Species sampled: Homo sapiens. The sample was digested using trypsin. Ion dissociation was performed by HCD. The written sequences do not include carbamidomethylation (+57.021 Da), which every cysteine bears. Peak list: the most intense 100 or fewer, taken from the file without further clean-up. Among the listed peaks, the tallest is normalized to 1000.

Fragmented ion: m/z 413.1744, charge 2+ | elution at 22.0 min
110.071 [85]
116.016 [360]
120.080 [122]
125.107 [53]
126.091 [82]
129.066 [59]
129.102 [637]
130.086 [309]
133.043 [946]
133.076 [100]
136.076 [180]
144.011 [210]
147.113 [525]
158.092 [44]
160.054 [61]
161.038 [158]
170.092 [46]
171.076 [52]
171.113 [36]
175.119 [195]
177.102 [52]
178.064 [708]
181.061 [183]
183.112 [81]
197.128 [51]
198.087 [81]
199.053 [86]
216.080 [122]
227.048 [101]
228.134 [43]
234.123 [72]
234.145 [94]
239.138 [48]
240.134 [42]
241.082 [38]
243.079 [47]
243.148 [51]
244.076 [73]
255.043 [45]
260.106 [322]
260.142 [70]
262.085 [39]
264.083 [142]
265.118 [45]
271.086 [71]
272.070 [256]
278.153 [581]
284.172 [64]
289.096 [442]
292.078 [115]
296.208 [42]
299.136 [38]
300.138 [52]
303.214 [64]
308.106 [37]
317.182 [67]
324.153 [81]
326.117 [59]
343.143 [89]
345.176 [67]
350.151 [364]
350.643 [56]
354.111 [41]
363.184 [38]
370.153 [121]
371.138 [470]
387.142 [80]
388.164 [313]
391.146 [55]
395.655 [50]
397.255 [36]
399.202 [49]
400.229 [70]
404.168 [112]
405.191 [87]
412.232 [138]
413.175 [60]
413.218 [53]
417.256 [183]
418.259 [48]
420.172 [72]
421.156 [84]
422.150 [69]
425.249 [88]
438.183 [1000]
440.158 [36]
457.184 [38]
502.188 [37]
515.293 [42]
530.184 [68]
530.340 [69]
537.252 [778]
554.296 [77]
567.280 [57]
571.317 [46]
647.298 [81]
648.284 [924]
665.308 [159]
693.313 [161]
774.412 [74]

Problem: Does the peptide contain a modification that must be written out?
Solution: No, none to report.

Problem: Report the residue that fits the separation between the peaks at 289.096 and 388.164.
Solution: Subtraction gives 99.068, which matches the residue mass of valine (V) (99.068).

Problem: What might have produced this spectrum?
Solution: {"CQVCMK": "99%"}

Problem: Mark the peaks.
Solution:
ion	m/z
y1-H2O	129.102
y1-NH3	130.086
a1	133.043
y1	147.113
internal QV	228.134
internal VC	260.106
y2-H2O	260.142
internal CM-CO	264.083
b2-H2O	271.086
b2-NH3	272.070
y2	278.153
b2	289.096
internal CM	292.078
b3-H2O	370.153
b3-NH3	371.138
b3	388.164
internal VCM	391.146
precursor-H2O²⁺	404.168
precursor²⁺	413.175
y3-H2O	420.172
y3-NH3	421.156
y3	438.183
b4-H2O	530.184
y4	537.252
y5-NH3	648.284
y5	665.308

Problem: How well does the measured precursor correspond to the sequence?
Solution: Error in ppm: -0.1 (calculated m/z 413.1744).

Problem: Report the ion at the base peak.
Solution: Assignment for m/z 438.183: y3, i.e. the last 3 residues (CMK), charge 1+.